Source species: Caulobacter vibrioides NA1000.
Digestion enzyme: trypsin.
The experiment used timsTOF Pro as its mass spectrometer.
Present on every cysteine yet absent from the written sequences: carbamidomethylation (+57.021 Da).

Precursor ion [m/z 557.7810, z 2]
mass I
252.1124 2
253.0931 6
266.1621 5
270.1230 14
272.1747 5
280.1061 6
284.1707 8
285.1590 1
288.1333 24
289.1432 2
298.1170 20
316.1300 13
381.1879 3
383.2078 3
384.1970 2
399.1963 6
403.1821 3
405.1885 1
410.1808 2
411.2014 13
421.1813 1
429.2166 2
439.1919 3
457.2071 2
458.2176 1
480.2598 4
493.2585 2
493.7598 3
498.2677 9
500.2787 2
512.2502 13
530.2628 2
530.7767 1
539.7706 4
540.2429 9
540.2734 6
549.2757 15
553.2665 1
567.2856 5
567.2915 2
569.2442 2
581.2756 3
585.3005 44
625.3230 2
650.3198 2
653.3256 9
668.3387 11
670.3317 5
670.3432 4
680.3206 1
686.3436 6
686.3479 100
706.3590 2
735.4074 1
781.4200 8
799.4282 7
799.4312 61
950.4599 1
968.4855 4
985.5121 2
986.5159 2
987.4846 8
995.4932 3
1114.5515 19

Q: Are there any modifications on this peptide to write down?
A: No, none.

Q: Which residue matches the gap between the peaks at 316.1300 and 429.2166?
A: The two peaks differ by 113.0866; this matches leucine or isoleucine (L/I), residue mass 113.0841.

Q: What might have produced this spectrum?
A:
- EWLTSVDHK [0.99]

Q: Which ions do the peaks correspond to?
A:
253.0931 int. DH
266.1621 y2-H2O
284.1707 y2
288.1333 a2
298.1170 b2-H2O
316.1300 b2
381.1879 y3-H2O
399.1963 y3
403.1821 int. TSVD
411.2014 b3-H2O
429.2166 b3
439.1919 int. SVDH
480.2598 y4-H2O
493.2585 y8++
498.2677 y4
512.2502 b4-H2O
530.2628 b4
567.2856 y5-H2O
585.3005 y5
668.3387 y6-H2O
686.3479 y6
781.4200 y7-H2O
799.4312 y7
968.4855 y8-NH3
985.5121 y8
986.5159 y8 iso1
1114.5515 precursor

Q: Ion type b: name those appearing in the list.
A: b2, b3 and b4.

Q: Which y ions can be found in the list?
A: y2, y3, y4, y5, y6, y7 and y8.